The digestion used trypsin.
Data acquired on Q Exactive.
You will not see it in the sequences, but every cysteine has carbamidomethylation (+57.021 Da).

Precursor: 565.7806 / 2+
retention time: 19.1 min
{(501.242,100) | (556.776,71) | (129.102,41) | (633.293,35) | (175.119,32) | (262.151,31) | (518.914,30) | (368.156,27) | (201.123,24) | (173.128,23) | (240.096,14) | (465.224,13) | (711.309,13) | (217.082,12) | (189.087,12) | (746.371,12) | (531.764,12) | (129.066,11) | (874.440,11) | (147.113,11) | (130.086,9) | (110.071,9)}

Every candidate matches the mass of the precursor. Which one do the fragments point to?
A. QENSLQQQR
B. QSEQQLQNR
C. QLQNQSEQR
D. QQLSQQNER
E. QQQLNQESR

Option E, QQQLNQESR. b and y ions matched in the spectrum: 1 for A, 1 for B, 1 for C, 2 for D and 5 for E.

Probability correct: 99%
Assigned peaks:
ion	m/z
y1	175.119
int(ES-CO)	189.087
int(ES)	217.082
b2-NH3	240.096
y2	262.151
b3-NH3	368.156
y4-H2O	501.242
p-H2O++	556.776
y5	633.293
y6	746.371
y7	874.440